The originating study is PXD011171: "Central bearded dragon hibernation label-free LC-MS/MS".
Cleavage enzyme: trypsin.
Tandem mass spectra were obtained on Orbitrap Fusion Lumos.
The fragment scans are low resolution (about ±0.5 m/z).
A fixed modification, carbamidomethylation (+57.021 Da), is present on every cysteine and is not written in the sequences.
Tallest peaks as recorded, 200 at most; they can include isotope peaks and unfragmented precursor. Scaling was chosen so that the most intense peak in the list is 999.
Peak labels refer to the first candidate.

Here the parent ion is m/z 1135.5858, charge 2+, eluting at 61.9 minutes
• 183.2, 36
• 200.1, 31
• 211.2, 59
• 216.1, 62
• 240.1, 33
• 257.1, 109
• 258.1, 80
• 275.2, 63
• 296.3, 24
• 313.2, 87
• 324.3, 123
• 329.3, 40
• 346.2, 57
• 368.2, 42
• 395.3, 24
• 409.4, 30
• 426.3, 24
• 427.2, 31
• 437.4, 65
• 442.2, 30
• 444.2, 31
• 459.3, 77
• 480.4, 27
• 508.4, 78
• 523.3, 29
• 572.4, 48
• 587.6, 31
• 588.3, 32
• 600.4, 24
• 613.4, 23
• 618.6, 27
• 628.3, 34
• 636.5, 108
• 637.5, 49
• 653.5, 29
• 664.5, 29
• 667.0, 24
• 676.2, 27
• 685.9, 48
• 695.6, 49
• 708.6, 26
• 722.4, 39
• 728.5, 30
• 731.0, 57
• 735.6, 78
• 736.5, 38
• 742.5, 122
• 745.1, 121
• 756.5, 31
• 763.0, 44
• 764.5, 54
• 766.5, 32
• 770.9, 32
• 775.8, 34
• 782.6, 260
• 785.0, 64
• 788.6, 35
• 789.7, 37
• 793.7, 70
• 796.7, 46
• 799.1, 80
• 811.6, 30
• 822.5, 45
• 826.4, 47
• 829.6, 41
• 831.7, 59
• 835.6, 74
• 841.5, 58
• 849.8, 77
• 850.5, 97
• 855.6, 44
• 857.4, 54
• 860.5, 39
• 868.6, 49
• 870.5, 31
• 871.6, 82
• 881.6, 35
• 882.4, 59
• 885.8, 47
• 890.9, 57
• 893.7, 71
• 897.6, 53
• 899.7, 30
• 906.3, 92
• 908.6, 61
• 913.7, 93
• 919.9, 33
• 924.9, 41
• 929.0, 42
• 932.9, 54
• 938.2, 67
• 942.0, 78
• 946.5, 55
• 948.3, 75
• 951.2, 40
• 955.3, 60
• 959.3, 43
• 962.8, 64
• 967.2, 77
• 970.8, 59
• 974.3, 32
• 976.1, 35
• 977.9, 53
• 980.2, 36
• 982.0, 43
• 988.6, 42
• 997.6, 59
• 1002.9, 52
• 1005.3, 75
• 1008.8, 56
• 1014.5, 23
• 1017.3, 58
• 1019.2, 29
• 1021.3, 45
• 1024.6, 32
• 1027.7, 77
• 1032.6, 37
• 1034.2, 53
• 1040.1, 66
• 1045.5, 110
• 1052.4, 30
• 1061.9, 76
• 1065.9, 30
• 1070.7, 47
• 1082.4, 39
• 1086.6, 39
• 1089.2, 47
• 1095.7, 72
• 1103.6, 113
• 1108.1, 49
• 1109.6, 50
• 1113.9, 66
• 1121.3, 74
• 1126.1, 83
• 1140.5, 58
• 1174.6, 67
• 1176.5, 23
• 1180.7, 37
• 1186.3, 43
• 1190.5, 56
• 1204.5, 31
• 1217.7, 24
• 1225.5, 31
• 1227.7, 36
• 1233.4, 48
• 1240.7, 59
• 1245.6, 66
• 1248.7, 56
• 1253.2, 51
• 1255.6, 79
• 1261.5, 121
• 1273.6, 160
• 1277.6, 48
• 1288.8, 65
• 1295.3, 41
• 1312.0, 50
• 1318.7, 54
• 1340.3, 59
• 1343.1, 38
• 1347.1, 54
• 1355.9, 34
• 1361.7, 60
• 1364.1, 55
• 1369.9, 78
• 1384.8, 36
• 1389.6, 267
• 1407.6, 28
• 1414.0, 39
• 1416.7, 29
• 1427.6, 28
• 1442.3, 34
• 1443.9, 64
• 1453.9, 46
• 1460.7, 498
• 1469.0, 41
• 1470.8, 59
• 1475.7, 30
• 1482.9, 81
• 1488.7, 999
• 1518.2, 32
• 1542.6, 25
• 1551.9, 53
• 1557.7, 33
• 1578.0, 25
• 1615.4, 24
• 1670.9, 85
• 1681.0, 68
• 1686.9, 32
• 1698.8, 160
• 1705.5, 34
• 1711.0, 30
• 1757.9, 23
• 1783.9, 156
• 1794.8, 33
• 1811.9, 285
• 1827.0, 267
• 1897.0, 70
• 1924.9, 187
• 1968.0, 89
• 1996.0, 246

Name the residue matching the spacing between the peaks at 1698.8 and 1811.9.
The spacing of 113.1 matches leucine or isoleucine (L/I), whose residue mass is 113.1.

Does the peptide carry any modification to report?
Modifications to report: none.

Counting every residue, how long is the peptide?
The peptide is 21 residues long.

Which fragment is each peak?
b2	216.1
y2-H2O	257.1
y2	275.2
b3	313.2
y3	346.2
b4-NH3	427.2
y4-NH3	442.2
b4	444.2
y4	459.3
b5-H2O	523.3
y5	572.4
b6	628.3
b14²⁺	745.1
y7-H2O	764.5
y7	782.6
b8	841.5
y8	881.6
b10	1103.6
b11	1190.5
b12	1261.5
b13	1389.6
a14	1460.7
b14	1488.7
a16	1670.9
b16	1698.8
a17	1783.9
b17	1811.9
y17	1827.0
b18	1924.9
a19	1968.0
b19	1996.0

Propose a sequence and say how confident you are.
  TNPMPSGRFDSAQVPLILAQQ [0.99]